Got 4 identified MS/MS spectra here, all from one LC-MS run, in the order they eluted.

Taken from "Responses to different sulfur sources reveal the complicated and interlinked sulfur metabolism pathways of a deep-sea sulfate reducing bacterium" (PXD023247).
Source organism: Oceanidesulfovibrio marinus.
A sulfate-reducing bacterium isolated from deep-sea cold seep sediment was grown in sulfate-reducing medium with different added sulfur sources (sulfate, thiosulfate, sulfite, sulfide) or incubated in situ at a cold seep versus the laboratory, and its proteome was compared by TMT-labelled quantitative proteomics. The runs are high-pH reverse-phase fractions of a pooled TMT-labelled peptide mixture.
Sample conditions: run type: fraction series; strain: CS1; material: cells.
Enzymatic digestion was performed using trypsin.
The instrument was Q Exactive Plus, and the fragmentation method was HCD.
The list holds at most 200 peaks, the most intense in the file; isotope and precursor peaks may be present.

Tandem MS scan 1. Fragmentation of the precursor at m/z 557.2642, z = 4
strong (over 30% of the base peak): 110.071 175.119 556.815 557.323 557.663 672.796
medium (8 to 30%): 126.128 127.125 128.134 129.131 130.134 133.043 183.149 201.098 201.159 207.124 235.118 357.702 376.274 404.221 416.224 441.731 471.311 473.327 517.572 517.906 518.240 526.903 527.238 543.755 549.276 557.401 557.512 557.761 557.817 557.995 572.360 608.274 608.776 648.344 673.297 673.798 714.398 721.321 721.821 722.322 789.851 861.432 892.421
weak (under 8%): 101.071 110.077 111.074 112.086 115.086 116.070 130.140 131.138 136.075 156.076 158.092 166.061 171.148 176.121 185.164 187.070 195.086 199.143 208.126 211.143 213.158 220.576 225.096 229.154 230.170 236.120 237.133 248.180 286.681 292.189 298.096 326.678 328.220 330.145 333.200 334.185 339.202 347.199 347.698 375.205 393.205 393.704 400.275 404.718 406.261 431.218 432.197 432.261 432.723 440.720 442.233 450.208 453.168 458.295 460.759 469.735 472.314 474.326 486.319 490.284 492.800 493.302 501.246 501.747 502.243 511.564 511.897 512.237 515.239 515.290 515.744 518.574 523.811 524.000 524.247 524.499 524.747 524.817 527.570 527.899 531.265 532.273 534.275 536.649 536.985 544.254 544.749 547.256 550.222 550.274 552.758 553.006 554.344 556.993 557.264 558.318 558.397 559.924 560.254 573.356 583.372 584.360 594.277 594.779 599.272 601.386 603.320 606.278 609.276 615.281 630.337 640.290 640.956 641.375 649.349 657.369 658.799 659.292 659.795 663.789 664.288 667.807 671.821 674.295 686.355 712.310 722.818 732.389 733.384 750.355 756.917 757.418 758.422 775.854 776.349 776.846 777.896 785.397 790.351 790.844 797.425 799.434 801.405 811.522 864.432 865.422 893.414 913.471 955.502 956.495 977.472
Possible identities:
1. [TMT6plex]-GLATC[Carbamidomethyl]C[Carbamidomethyl]HGEEPHVVGW[Dioxidation]R, probability 90%
Chemical formula: C91[13C]4H145N28[15N]O29S2
Matched intensity: 49%
Interpreted peaks: [(175.119, "y1"), (450.208, "y3"), (549.276, "y4"), (648.344, "y5"), (785.397, "y6"), (393.205, "y6++"), (441.731, "y7++"), (667.807, "y11++"), (400.275, "b2"), (471.311, "b3"), (572.360, "b4"), (732.389, "b5"), (892.421, "b6"), (515.239, "b7++"), (543.755, "b8++"), (608.274, "b9++"), (672.796, "b10++"), (721.321, "b11++"), (789.851, "b12++"), (526.903, "b12+++"), (559.924, "b13+++"), (158.092, "y1-NH3"), (432.197, "y3-H2O"), (531.265, "y4-H2O"), (865.422, "y7-NH3"), (554.344, "b4-H2O"), (599.272, "b9-H2O++"), (663.789, "b10-H2O++"), (712.310, "b11-H2O++"), (552.758, "precursor-H2O++++"), (553.006, "precursor-NH3++++"), (557.264, "precursor++++"), (171.148, "internal VV-CO"), (187.070, "internal GE"), (195.086, "internal HG"), (199.143, "internal VV"), (207.124, "internal PH-CO"), (235.118, "internal PH"), (237.133, "internal HV"), (298.096, "internal C[Carbamidomethyl]H"), (334.185, "internal PHV"), (453.168, "internal HGEE"), (110.071, "imm H"), (112.086, "imm R-NH3"), (133.043, "imm C(cam)"), (230.170, "cleaved tag"), (126.128, "tag reporter"), (127.125, "tag reporter"), (128.134, "tag reporter"), (129.131, "tag reporter"), (130.134, "tag reporter"), (130.140, "tag reporter"), (131.138, "tag reporter"), (111.074, "imm H isotope"), (176.121, "y1 isotope"), (208.126, "internal PH-CO isotope"), (236.120, "internal PH isotope"), (393.704, "y6++ isotope"), (442.233, "y7++ isotope"), (472.314, "b3 isotope"), (515.744, "b7++ isotope"), (527.238, "b12+++ isotope"), (527.570, "b12+++ 2nd isotope"), (532.273, "y4-H2O isotope"), (544.254, "b8++ isotope"), (550.274, "y4 isotope"), (557.512, "precursor++++ isotope"), (557.761, "precursor++++ 2nd isotope"), (560.254, "b13+++ isotope"), (608.776, "b9++ isotope"), (609.276, "b9++ 2nd isotope"), (649.349, "y5 isotope"), (664.288, "b10-H2O++ isotope"), (673.297, "b10++ isotope"), (673.798, "b10++ 2nd isotope"), (674.295, "b10++ 3rd isotope"), (721.821, "b11++ isotope"), (722.322, "b11++ 2nd isotope"), (722.818, "b11++ 3rd isotope"), (790.351, "b12++ isotope")]

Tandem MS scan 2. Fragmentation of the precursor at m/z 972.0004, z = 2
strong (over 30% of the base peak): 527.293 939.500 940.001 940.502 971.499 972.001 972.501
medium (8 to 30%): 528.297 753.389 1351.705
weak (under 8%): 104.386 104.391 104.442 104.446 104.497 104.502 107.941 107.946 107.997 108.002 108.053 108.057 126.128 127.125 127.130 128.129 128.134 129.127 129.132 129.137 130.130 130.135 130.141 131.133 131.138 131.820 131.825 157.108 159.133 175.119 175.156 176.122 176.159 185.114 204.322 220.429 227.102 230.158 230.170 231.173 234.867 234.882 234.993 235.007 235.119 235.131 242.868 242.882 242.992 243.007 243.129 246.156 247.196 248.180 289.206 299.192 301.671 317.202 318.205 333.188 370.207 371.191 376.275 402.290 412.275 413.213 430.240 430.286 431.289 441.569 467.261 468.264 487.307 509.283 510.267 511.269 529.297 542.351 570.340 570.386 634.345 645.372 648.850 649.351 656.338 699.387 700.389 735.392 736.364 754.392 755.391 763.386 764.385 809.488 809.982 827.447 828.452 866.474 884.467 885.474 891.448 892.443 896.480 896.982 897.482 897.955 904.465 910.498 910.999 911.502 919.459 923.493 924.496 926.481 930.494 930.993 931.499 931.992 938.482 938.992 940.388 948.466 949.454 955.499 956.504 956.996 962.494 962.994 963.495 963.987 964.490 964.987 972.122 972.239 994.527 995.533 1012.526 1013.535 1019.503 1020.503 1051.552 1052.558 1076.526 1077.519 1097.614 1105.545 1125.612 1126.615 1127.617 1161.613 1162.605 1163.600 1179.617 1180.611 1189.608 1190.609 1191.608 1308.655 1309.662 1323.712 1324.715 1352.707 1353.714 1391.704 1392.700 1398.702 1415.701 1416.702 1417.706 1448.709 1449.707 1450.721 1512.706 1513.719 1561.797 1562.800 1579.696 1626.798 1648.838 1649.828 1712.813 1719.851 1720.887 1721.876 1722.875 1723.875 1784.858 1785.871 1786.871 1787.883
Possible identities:
1. [TMT6plex]-SLGM[Oxidation]EQGAGLPEPPSAR isolated at M+1, probability 99%
Chemical formula: C79[13C]4H137N22[15N]O28S
Matched intensity: 87%
Interpreted peaks: [(175.119, "y1"), (246.156, "y2"), (333.188, "y3"), (430.240, "y4"), (527.293, "y5"), (656.338, "y6"), (753.389, "y7"), (866.474, "y8"), (923.493, "y9"), (994.527, "y10"), (1051.552, "y11"), (1179.617, "y12"), (1308.655, "y13"), (1512.706, "y15"), (317.202, "b1"), (430.286, "b2"), (487.307, "b3"), (634.345, "b4"), (763.386, "b5"), (891.448, "b6"), (948.466, "b7"), (1019.503, "b8"), (1076.526, "b9"), (1189.608, "b10"), (1415.701, "b12"), (157.108, "y1-H2O"), (413.213, "y4-NH3"), (509.283, "y5-H2O"), (510.267, "y5-NH3"), (736.364, "y7-NH3"), (1448.709, "y15-CH4SO"), (1561.797, "y16-CH4SO"), (412.275, "b2-H2O"), (570.340, "b4-CH4SO"), (699.387, "b5-CH4SO"), (827.447, "b6-CH4SO"), (884.467, "b7-CH4SO"), (955.499, "b8-CH4SO"), (1012.526, "b9-CH4SO"), (1125.612, "b10-CH4SO"), (1351.705, "b12-CH4SO"), (289.206, "a1"), (402.290, "a2"), (735.392, "a5"), (1161.613, "a10"), (939.500, "precursor-CH4SO++"), (962.494, "precursor-H2O++"), (971.499, "precursor++"), (227.102, "internal PE"), (230.170, "cleaved tag"), (126.128, "tag reporter"), (127.125, "tag reporter"), (127.130, "tag reporter"), (128.129, "tag reporter"), (128.134, "tag reporter"), (129.127, "tag reporter"), (129.132, "tag reporter"), (129.137, "tag reporter"), (130.130, "tag reporter"), (130.135, "tag reporter"), (130.141, "tag reporter"), (131.133, "tag reporter"), (131.138, "tag reporter"), (176.122, "y1 isotope"), (231.173, "cleaved tag isotope"), (318.205, "b1 isotope"), (431.289, "b2 isotope"), (511.269, "y5-NH3 isotope"), (528.297, "y5 isotope"), (529.297, "y5 2nd isotope"), (700.389, "b5-CH4SO isotope"), (754.392, "y7 isotope"), (755.391, "y7 2nd isotope"), (764.385, "b5 isotope"), (828.452, "b6-CH4SO isotope"), (885.474, "b7-CH4SO isotope"), (892.443, "b6 isotope"), (924.496, "y9 isotope"), (940.001, "precursor-CH4SO++ isotope"), (940.502, "precursor-CH4SO++ 2nd isotope"), (956.504, "b8-CH4SO isotope"), (962.994, "precursor-H2O++ isotope"), (963.495, "precursor-H2O++ 2nd isotope"), (972.001, "precursor++ isotope"), (972.501, "precursor++ 2nd isotope"), (995.533, "y10 isotope"), (1013.535, "b9-CH4SO isotope"), (1020.503, "b8 isotope"), (1052.558, "y11 isotope"), (1126.615, "b10-CH4SO isotope"), (1127.617, "b10-CH4SO 2nd isotope"), (1180.611, "y12 isotope"), (1190.609, "b10 isotope"), (1191.608, "b10 2nd isotope"), (1309.662, "y13 isotope"), (1352.707, "b12-CH4SO isotope"), (1353.714, "b12-CH4SO 2nd isotope"), (1416.702, "b12 isotope"), (1417.706, "b12 2nd isotope"), (1449.707, "y15-CH4SO isotope"), (1450.721, "y15-CH4SO 2nd isotope"), (1513.719, "y15 isotope"), (1562.800, "y16-CH4SO isotope")]

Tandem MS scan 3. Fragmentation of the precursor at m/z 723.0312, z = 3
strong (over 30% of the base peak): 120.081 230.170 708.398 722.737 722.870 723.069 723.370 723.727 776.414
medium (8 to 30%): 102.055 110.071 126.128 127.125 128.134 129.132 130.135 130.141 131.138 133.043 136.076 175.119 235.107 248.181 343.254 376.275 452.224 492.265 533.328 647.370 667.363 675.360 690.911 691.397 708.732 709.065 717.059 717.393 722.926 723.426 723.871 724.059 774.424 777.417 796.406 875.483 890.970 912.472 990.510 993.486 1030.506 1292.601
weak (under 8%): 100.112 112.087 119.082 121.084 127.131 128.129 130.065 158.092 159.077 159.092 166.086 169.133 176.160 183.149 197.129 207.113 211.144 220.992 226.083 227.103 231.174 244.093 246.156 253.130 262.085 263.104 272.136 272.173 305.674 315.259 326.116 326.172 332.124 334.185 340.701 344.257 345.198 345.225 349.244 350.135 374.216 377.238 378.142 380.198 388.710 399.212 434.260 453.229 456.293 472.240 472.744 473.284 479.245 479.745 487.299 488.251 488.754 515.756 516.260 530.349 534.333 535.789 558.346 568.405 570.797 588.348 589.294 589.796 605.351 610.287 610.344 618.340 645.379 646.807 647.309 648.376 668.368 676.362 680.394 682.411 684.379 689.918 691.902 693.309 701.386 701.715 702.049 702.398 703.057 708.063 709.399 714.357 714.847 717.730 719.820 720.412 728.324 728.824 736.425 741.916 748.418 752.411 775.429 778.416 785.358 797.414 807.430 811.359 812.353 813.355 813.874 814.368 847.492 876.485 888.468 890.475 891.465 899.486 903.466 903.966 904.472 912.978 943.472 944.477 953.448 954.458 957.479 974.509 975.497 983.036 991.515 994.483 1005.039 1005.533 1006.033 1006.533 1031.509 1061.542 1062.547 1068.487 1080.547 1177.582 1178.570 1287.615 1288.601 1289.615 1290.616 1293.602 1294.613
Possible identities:
1. [TMT6plex]-FGVNEVN[Deamidated]FSFEGHQVAR, probability 90%
Chemical formula: C95[13C]4H144N25[15N]O29
Matched intensity: 33%
Interpreted peaks: [(175.119, "y1"), (246.156, "y2"), (345.225, "y3"), (473.284, "y4"), (610.344, "y5"), (305.674, "y5++"), (667.363, "y6"), (334.185, "y6++"), (796.406, "y7"), (943.472, "y8"), (472.240, "y8++"), (1030.506, "y9"), (515.756, "y9++"), (1177.582, "y10"), (589.294, "y10++"), (1292.601, "y11"), (646.807, "y11++"), (377.238, "b1"), (434.260, "b2"), (533.328, "b3"), (647.370, "b4"), (776.414, "b5"), (875.483, "b6"), (990.510, "b7"), (158.092, "y1-NH3"), (349.244, "a1"), (748.418, "a5"), (847.492, "a6"), (332.124, "internal N[Deamidated]FS-H2O"), (350.135, "internal N[Deamidated]FS"), (102.055, "imm E"), (110.071, "imm H"), (112.087, "imm R-NH3"), (120.081, "imm F"), (230.170, "cleaved tag"), (126.128, "tag reporter"), (127.125, "tag reporter"), (127.131, "tag reporter"), (128.129, "tag reporter"), (128.134, "tag reporter"), (129.132, "tag reporter"), (130.135, "tag reporter"), (130.141, "tag reporter"), (131.138, "tag reporter"), (121.084, "imm F isotope"), (231.174, "cleaved tag isotope"), (472.744, "y8++ isotope"), (516.260, "y9++ isotope"), (534.333, "b3 isotope"), (589.796, "y10++ isotope"), (647.309, "y11++ isotope"), (648.376, "b4 isotope"), (668.368, "y6 isotope"), (777.417, "b5 isotope"), (778.416, "b5 2nd isotope"), (797.414, "y7 isotope"), (876.485, "b6 isotope"), (944.477, "y8 isotope"), (991.515, "b7 isotope"), (1031.509, "y9 isotope"), (1293.602, "y11 isotope"), (1294.613, "y11 2nd isotope")]

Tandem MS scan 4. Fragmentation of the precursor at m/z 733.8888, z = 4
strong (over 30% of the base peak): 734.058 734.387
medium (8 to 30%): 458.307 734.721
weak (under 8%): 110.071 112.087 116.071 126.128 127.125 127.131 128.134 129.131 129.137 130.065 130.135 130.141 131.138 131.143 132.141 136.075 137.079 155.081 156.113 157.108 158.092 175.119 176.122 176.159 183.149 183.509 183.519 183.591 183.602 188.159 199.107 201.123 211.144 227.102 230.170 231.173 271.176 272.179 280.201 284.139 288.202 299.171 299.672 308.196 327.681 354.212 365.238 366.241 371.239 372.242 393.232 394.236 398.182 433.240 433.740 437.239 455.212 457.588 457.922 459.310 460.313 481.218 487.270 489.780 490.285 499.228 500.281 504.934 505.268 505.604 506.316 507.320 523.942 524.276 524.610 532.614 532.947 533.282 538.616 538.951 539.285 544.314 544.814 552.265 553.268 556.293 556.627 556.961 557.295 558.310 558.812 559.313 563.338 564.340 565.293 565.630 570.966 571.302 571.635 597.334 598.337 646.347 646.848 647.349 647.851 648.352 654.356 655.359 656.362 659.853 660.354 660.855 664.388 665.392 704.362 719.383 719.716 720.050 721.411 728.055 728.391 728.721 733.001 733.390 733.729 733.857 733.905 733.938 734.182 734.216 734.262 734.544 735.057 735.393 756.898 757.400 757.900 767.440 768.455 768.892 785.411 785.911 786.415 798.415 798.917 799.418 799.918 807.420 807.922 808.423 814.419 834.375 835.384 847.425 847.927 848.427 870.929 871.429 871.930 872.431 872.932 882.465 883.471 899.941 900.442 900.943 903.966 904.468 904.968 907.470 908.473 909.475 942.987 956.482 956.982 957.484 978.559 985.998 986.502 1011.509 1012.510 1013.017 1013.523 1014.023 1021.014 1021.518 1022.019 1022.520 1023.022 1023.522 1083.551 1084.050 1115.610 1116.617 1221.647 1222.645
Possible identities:
1. [TMT6plex]-GAEIGAHLHPWNTPPIEDLGPEPVR isolated at M+1, probability 98%
Chemical formula: C130[13C]4H204N35[15N]O38
Matched intensity: 23%
Interpreted peaks: [(175.119, "y1"), (371.239, "y3"), (500.281, "y4"), (597.334, "y5"), (299.171, "y5++"), (654.356, "y6"), (327.681, "y6++"), (767.440, "y7"), (882.465, "y8"), (1011.509, "y9"), (1221.647, "y11"), (659.853, "y12++"), (487.270, "b3"), (433.240, "b7++"), (978.559, "b8"), (489.780, "b8++"), (1115.610, "b9"), (558.310, "b9++"), (756.898, "b12++"), (504.934, "b12+++"), (807.420, "b13++"), (538.616, "b13+++"), (570.966, "b14+++"), (904.468, "b15++"), (157.108, "y1-H2O"), (158.092, "y1-NH3"), (354.212, "y3-NH3"), (900.442, "y16-NH3++"), (798.415, "b13-H2O++"), (308.196, "internal PPI"), (398.182, "internal PWN"), (437.239, "internal PPIE"), (455.212, "internal PIED"), (499.228, "internal PWNT"), (552.265, "internal PPIED"), (110.071, "imm H"), (112.087, "imm R-NH3"), (230.170, "cleaved tag"), (126.128, "tag reporter"), (127.125, "tag reporter"), (127.131, "tag reporter"), (128.134, "tag reporter"), (129.131, "tag reporter"), (129.137, "tag reporter"), (130.135, "tag reporter"), (130.141, "tag reporter"), (131.138, "tag reporter"), (131.143, "tag reporter"), (132.141, "tag reporter isotope"), (176.122, "y1 isotope"), (231.173, "cleaved tag isotope"), (299.672, "y5++ isotope"), (372.242, "y3 isotope"), (433.740, "b7++ isotope"), (490.285, "b8++ isotope"), (505.268, "b12+++ isotope"), (505.604, "b12+++ 2nd isotope"), (538.951, "b13+++ isotope"), (539.285, "b13+++ 2nd isotope"), (553.268, "internal PPIED isotope"), (558.812, "b9++ isotope"), (559.313, "b9++ 2nd isotope"), (571.302, "b14+++ isotope"), (571.635, "b14+++ 2nd isotope"), (598.337, "y5 isotope"), (655.359, "y6 isotope"), (656.362, "y6 2nd isotope"), (660.354, "y12++ isotope"), (660.855, "y12++ 2nd isotope"), (757.400, "b12++ isotope"), (757.900, "b12++ 2nd isotope"), (798.917, "b13-H2O++ isotope"), (799.418, "b13-H2O++ 2nd isotope"), (799.918, "b13-H2O++ 3rd isotope"), (807.922, "b13++ isotope"), (808.423, "b13++ 2nd isotope"), (883.471, "y8 isotope"), (900.943, "y16-NH3++ isotope"), (904.968, "b15++ isotope"), (1012.510, "y9 isotope"), (1116.617, "b9 isotope"), (1222.645, "y11 isotope")]